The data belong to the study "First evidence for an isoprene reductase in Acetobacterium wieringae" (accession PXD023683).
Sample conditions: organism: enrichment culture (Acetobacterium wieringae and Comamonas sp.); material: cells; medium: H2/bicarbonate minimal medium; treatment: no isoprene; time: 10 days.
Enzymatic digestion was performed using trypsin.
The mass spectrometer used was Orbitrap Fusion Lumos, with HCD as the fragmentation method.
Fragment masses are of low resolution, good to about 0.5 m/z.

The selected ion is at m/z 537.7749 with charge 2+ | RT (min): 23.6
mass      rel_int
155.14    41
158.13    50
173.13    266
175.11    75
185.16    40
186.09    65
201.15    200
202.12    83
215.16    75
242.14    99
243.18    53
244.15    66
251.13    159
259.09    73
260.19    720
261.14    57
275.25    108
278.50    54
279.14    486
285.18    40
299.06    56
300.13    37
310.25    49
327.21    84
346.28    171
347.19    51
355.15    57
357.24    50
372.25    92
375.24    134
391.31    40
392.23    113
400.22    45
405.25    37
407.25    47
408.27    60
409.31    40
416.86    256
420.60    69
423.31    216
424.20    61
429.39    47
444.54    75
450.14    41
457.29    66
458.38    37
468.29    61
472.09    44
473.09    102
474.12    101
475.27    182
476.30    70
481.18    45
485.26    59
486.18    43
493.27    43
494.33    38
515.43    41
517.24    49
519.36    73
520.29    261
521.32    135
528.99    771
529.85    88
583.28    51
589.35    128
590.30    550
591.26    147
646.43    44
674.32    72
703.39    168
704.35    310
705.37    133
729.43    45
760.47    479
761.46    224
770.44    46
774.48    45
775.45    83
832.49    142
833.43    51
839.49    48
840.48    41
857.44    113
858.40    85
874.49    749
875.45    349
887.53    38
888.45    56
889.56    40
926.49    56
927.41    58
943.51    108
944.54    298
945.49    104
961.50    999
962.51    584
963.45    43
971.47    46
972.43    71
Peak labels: 275.25 [y(3)], 346.28 [y(4)], 475.27 [y(5)], 590.30 [y(6)], 703.39 [y(7)], 760.47 [y(8)], 874.49 [y(9)], 961.50 [y(10)], 201.15 [b(2)], 372.25 [b(4)], 485.26 [b(5)], 729.43 [b(7)], 857.44 [b(9)], 943.51 [y(10)-H2O], 355.15 [b(4)-NH3], 468.29 [b(5)-NH3], 583.28 [b(6)-NH3], 839.49 [b(9)-H2O], 173.13 [a(2)], 528.99 [p-H2O^2], 476.30 [y(5) isotope], 591.26 [y(6) isotope], 761.46 [y(8) isotope], 875.45 [y(9) isotope], 962.51 [y(10) isotope]
Likeliest peptide: ISNGIDEAGAK (99%)
Error: -0.1 ppm | Intensity explained: 49% | Bond coverage: 9 of 10 | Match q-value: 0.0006 | Measured neutral mass: 1073.535 Da | Residues whose order the peaks leave open: A10-K11